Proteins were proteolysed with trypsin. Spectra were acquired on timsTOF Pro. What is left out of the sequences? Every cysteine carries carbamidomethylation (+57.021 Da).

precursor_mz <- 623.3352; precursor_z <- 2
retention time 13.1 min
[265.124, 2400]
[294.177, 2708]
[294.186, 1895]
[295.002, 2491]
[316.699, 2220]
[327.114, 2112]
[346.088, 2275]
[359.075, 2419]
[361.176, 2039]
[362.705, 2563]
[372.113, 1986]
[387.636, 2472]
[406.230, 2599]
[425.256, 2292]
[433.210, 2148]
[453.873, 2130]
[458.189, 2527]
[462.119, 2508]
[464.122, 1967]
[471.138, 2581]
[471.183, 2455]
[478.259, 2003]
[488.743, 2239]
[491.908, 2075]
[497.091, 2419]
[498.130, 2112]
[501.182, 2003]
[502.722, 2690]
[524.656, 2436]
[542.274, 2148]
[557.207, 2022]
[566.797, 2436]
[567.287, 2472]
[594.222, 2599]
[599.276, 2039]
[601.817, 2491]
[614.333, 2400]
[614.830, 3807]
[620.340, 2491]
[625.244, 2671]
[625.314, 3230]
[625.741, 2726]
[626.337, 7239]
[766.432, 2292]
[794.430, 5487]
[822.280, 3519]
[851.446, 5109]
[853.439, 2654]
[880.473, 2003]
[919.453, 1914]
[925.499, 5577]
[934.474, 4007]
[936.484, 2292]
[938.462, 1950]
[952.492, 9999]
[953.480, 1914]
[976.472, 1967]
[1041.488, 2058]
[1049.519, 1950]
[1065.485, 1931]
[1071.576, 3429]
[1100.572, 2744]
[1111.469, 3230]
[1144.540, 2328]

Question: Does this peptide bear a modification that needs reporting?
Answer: No.

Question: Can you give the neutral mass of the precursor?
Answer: The m/z less the proton mass (1.00728), all multiplied by 2, is 1244.656 Da.

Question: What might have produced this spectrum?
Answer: {"LRPVCPAGTFK": "99%"}

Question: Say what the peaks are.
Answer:
- b9, 952.492
- b5, 626.337
- b7, 794.430
- b8, 851.446
- b9-H2O, 934.474
- precursor-NH3++, 614.830
- y2, 294.177
- y6, 620.340
- y10++, 566.797
- precursor-H2O++, 614.333
- a7, 766.432
- y9++, 488.743
- y9, 976.472

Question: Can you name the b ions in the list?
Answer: b5, b7, b8 and b9.

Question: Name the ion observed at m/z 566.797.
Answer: The ion observed at m/z 566.797 is y10++. It represents the last 10 residues (RPVCPAGTFK), charge 2+.